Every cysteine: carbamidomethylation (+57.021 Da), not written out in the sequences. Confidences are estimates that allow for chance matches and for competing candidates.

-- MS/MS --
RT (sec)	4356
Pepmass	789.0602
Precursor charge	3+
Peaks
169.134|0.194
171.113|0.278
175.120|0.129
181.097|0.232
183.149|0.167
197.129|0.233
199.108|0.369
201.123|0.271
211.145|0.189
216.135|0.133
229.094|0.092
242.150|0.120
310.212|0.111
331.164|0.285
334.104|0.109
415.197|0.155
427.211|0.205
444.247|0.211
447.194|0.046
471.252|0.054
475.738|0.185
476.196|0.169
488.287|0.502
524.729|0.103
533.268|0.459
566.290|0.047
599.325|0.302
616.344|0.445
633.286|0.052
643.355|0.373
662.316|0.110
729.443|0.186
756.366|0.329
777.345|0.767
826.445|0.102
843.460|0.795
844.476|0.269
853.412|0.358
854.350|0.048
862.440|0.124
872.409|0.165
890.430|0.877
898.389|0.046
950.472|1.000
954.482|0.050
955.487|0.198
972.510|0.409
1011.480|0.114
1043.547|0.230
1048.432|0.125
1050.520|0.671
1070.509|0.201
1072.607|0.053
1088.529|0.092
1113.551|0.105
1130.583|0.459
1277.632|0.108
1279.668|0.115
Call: SKDIMSDIPTFSAENLQNNLK (prob. 99%)
Mods: none | Mass error: -1.8 ppm | Explained intensity: 55% | Observed mass: 2364.159 Da | Residues the ladder does not order: S1-K2, M5-S6, P9-T10, N15-L16, N18-K21
Peak annotations: 488.29: y4, 616.34: y5, 843.46: y7, 972.51: y8, 1043.55: y9, 1130.58: y10, 1277.63: y11, 216.14: b2, 331.16: b3, 444.25: b4, 662.32: b6, 777.35: b7, 890.43: b8, 1088.53: b10, 471.25: y4-NH3, 599.33: y5-NH3, 826.45: y7-NH3, 955.49: y8-NH3, 1113.55: y10-NH3, 199.11: b2-NH3, 872.41: b8-H2O, 1070.51: b10-H2O, 862.44: a8, 183.15: internal IP-CO, 211.15: internal IP, 229.09: internal NN, 242.15: internal LQ, 334.10: internal MSD, 447.19: internal DIMS, 633.29: internal PTFSAE

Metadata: Origin (species): Arabidopsis thaliana. The sample: strain: Col-0; material: roots; treatment: naphthyl acetic acid; dose: 5 µM; time: 3 days after treatment (17 days growth); medium: 0.3x Murashige and Skoog, 1% sucrose, liquid; extract: anti-GFP co-immunoprecipitation of crosslinked microsomes. Proteolysis was carried out with trypsin. The mass spectrometer was Q Exactive.